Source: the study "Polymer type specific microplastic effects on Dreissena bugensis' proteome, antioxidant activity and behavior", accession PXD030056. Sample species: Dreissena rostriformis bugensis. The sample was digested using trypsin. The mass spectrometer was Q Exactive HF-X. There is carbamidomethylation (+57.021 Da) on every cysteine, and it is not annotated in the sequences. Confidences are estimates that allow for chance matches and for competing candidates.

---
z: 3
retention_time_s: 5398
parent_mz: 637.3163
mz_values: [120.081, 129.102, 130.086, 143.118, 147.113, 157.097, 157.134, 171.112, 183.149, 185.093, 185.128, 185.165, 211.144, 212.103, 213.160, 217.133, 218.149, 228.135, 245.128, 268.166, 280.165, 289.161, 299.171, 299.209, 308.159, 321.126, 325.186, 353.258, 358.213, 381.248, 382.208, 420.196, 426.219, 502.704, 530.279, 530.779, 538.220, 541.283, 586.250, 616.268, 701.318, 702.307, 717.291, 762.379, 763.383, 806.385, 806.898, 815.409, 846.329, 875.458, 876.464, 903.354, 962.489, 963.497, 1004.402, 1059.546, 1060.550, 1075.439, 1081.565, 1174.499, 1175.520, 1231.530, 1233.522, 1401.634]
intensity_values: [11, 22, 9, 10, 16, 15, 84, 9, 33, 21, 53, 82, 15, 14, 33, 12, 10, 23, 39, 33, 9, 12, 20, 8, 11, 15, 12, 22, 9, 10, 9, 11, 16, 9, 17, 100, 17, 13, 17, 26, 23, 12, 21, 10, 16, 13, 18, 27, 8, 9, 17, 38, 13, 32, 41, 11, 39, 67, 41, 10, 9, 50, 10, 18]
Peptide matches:
  ALNPLGIGVATGEMCHNR	confident
Formula: C79H132N26O25S2
Precursor error: -1.4 ppm
Intensity explained: 43%
Cleavages seen: 13 of 17
Source protein: Mitochondrial enolase superfamily member 1 (DPMN_091652, A0A9D4QZB0)
Measured neutral mass: 1908.927 Da
Residues whose order the peaks leave open: A1-L2, P4-L5, G6-I7, N17-R18
Peak annotations: 157.134 a2, 185.128 b2, 228.135 internal GIG, 268.166 internal PLG, 289.161 y2, 299.171 b3, 325.186 internal LNP, 381.248 internal PLGI, 382.208 internal NPLG, 426.219 y3, 502.704 y8++, 538.220 y9++, 586.250 y4, 616.268 y11++, 701.318 y13++, 717.291 y5, 806.385 y15++, 846.329 y6, 903.354 y7, 1004.402 y8, 1075.439 y9, 1174.499 y10, 1231.530 y11, 1401.634 y13